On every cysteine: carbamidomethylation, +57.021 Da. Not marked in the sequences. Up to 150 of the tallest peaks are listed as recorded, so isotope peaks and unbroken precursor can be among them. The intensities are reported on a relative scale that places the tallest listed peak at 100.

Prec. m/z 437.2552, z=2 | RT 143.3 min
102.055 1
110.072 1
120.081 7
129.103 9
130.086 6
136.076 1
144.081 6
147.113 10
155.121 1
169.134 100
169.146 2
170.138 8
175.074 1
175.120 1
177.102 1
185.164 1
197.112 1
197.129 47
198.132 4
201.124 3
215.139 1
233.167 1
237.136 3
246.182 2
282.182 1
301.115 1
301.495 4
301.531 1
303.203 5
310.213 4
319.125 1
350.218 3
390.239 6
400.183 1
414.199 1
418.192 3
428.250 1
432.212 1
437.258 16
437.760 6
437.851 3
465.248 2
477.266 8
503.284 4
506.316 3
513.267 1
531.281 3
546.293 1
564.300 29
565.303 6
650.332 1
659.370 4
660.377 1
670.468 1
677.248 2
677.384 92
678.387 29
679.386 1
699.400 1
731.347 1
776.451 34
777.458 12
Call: PVLSSSGVK (confidence 0.99)
PTMs: none
Theoretical neutral mass: 872.4967 Da
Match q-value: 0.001
Source protein: Phosphatidate cytidylyltransferase, mitochondrial (TAMM41, A0A8V1ADM0)
Organism: Gallus gallus
Neutral mass: 872.496 Da
Cleavage: one end was not made by the enzyme
Order not fixed by the main ion series: none
Ion assignments: 169.134 -> a2, 677.384 -> y7, 197.129 -> b2, 776.451 -> y8, 678.387 -> y7 13C, 564.300 -> y6, 437.258 -> p++, 777.458 -> y8 13C, 147.113 -> y1, 129.103 -> y1-H2O, 170.138 -> a2 13C, 477.266 -> y5, 565.303 -> y6 13C, 437.760 -> p++ 13C, 130.086 -> y1-NH3, 390.239 -> y4, 303.203 -> y3, 659.370 -> y7-H2O, 310.213 -> b3, 198.132 -> b2 13C, 201.124 -> LS internal, 246.182 -> y2, 546.293 -> y6-H2O, 428.250 -> p-H2O++, 679.386 -> y7 13C2, 319.125 -> SSSG internal, 660.377 -> y7-H2O 13C

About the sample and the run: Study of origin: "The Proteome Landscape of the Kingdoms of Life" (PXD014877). Recorded for this sample: organism: Gallus gallus; fraction: high-pH fraction 7. Digestion: trypsin. For these measurements the instrument was Q Exactive and fragmentation was done by HCD.